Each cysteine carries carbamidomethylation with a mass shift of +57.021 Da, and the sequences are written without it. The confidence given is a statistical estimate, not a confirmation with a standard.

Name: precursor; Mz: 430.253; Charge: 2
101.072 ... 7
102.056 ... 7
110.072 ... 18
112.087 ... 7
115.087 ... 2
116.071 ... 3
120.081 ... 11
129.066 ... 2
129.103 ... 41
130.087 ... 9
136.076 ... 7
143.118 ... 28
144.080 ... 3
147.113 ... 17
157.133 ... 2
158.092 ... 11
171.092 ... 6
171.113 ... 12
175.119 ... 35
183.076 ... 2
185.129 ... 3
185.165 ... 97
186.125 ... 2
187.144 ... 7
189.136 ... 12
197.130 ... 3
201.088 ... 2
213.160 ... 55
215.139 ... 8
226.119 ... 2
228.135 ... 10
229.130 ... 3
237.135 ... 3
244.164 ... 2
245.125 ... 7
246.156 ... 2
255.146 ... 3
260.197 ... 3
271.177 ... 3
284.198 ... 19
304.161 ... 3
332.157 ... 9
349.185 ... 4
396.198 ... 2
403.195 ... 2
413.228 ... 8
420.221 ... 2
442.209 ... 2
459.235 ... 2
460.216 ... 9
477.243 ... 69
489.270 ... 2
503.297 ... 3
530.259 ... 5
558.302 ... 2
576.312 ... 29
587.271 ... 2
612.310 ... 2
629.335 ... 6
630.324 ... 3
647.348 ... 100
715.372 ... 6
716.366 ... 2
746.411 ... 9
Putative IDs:
- LVAVGASSR (prob. 0.99)
Mods: none
Chemical formula: C36H66N12O12
Monoisotopic mass: 858.4923 Da
Bond coverage: 7 of 8
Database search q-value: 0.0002
Organism: Neurospora crassa
Neutral mass: 858.491 Da
Stretches of unproven order: none
Peak identities:
| m/z | ion |
|---|---|
| 101.072 | GA-CO internal |
| 112.087 | R-NH3 immonium |
| 129.066 | GA internal |
| 143.118 | VA-CO internal |
| 158.092 | y1-NH3 |
| 171.113 | VA internal |
| 175.119 | y1 |
| 185.165 | a2 |
| 213.160 | b2 |
| 228.135 | AVG internal |
| 245.125 | y2-NH3 |
| 284.198 | b3 |
| 332.157 | y3-NH3 |
| 349.185 | y3 |
| 403.195 | y4-NH3 |
| 420.221 | y4 |
| 459.235 | y5-H2O |
| 460.216 | y5-NH3 |
| 477.243 | y5 |
| 558.302 | y6-H2O |
| 576.312 | y6 |
| 629.335 | y7-H2O |
| 630.324 | y7-NH3 |
| 647.348 | y7 |
| 746.411 | y8 |

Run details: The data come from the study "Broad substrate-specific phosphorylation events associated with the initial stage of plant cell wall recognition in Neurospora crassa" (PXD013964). The sample material stems from Neurospora crassa. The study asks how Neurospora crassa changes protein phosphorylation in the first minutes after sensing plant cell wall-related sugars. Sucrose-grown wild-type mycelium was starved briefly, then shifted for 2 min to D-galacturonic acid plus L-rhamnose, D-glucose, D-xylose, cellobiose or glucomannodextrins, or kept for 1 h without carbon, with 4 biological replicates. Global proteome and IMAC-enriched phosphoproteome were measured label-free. The peptides result from digestion with trypsin. Spectra from Q Exactive.